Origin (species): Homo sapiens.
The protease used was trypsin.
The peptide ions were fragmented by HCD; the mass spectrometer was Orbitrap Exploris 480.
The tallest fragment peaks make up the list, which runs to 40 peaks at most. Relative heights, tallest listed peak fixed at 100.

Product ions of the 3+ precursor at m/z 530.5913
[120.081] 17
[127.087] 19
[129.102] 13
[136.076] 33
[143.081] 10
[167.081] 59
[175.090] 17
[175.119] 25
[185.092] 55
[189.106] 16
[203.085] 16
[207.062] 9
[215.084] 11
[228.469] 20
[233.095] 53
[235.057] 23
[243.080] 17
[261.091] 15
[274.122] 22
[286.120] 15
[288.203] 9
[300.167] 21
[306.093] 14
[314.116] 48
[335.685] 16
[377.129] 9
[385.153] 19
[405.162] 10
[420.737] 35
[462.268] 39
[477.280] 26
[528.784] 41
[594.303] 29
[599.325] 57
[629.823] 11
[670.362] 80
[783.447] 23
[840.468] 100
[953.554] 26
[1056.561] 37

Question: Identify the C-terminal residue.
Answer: R, that is, arginine.

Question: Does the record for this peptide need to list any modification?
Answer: Negative.

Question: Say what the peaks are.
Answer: 175.119 [y1 +R]; 462.268 [y4 +SLS]; 599.325 [y5 +H]; 300.167 [y5^2]; 670.362 [y6 +A]; 335.685 [y6^2]; 783.447 [y7 +L]; 840.468 [y8 +G]; 420.737 [y8^2]; 953.554 [y9 +L]; 477.280 [y9^2]; 1056.561 [y10 +C]; 528.784 [y10^2]; 594.303 [y11^2 +M]; 629.823 [y12^2 +A]; 261.091 [b2 +EM]; 243.080 [b2-H2O]; 314.116 [b3-H2O]; 385.153 [b4-H2O]; 233.095 [a2]; 143.081 [AA internal]; 175.090 [MA-CO internal]; 203.085 [MA internal]; 207.062 [MC-CO internal]; 235.057 [MC internal]; 274.122 [MAA internal]; 306.093 [AMC internal]; 377.129 [AAMC internal]; 405.162 [MAAM internal]

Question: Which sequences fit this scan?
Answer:
1) EMAAMCLGLAHSLSR (99%)

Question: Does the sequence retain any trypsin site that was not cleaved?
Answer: No missed cleavages.